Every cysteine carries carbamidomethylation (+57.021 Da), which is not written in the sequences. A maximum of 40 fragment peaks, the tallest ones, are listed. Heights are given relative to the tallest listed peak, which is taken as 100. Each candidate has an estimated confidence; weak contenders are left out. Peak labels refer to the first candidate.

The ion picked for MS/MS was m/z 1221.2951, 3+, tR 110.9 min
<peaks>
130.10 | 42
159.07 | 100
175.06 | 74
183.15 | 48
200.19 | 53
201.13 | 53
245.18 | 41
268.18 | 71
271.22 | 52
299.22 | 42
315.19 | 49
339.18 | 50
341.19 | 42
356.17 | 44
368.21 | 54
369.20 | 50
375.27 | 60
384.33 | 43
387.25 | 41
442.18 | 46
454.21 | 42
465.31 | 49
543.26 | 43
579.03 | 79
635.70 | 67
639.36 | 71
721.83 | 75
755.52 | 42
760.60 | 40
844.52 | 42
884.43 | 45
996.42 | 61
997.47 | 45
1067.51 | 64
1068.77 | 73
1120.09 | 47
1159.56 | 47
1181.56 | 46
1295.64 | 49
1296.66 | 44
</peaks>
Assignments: 175.06: y1+ +R; 375.27: y3+ +LS; 639.36: y5+ +YT; 442.18: y7++ +ED; 996.42: y8+ +L; 1067.51: y9+ +A; 1295.64: y11+ +DI; 454.21: b5+; 268.18: b3-H2O+; 159.07: a2+; 997.47: y8+ iso1; 1296.66: y11+ iso1
Putative peptide: VSVPAGAAYGQLQQALATVAANEGVDIALEDYTLSR - possible
Measured neutral mass: 3660.863 Da

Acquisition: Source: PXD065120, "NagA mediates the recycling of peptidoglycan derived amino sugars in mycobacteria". Taxon: Mycolicibacterium smegmatis. The sample was digested using trypsin. Acquired on Orbitrap Fusion. MS2 resolution: low (0.5 m/z tolerance).